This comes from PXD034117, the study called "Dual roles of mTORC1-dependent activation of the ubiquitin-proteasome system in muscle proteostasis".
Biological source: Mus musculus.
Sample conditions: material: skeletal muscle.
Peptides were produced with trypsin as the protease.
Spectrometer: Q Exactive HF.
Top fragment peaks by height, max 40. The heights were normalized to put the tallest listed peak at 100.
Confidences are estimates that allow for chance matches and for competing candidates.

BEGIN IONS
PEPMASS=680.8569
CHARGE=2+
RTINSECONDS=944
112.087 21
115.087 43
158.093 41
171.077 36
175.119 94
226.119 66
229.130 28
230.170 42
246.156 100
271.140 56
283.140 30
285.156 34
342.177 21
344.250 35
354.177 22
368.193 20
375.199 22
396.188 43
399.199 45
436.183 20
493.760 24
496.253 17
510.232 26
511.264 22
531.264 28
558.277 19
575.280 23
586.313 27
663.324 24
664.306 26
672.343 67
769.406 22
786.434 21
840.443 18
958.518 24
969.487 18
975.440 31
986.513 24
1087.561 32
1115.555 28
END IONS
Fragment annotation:
- 175.119: y1
- 246.156: y2
- 375.199: y3
- 575.280: y5
- 975.440: y9
- 786.434: b5
- 986.513: b7
- 493.760: b7^2
- 1115.555: b8
- 558.277: b8^2
- 158.093: y1-NH3
- 229.130: y2-NH3
- 769.406: b5-NH3
- 840.443: b6-NH3
- 969.487: b7-NH3
- 958.518: a7
- 1087.561: a8
- 672.343: parent-NH3^2
- 112.087: imm(R-NH3)
- 230.170: tag ion
Peptide call: [TMT6plex]-RAAEEAEEAR, probability 99%
PTMs: a TMT 6/10/11-plex tag on the N-terminus | Calculated mass: 1359.6945 Da | Precursor error: +3.5 ppm | Matched intensity: 52% | Cleavages seen: 5 of 9 | From protein: Plectin (Plec, Q9QXS1) | Protein's organism: Mus musculus